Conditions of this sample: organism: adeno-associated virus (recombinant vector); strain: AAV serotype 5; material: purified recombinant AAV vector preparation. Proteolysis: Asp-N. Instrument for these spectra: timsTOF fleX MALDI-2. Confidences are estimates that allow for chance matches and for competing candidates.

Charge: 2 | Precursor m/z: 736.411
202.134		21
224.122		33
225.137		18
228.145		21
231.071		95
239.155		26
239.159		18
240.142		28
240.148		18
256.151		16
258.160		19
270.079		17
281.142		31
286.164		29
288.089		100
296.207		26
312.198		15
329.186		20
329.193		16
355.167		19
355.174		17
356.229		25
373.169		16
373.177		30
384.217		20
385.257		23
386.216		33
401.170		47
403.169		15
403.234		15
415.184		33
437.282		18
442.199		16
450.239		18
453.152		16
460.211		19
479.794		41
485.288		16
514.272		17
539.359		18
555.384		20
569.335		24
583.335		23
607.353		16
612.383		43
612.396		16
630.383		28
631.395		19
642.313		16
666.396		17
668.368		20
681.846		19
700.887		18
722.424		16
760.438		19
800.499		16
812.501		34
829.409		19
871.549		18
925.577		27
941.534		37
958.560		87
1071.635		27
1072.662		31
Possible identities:
  DDGLISLQVKQKGA | fairly high, 90%
Elemental formula: C63H110N18O22
Matched intensity: 32%
Backbone bonds with an ion: 6 of 13
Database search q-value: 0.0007
Stretches of unproven order: D1-G3, L7-Q8, V9-K10, Q11-A14
Annotation: 288.089 -> b3, 958.560 -> y9, 401.170 -> b4, 612.383 -> y12-H2O^2, 479.794 -> y9^2, 941.534 -> y9-NH3, 373.177 -> a4, 630.383 -> y6, 1071.635 -> y10, 385.257 -> internal KQK, 329.186 -> internal SLQ, 871.549 -> y8, 270.079 -> b3-H2O, 403.234 -> y4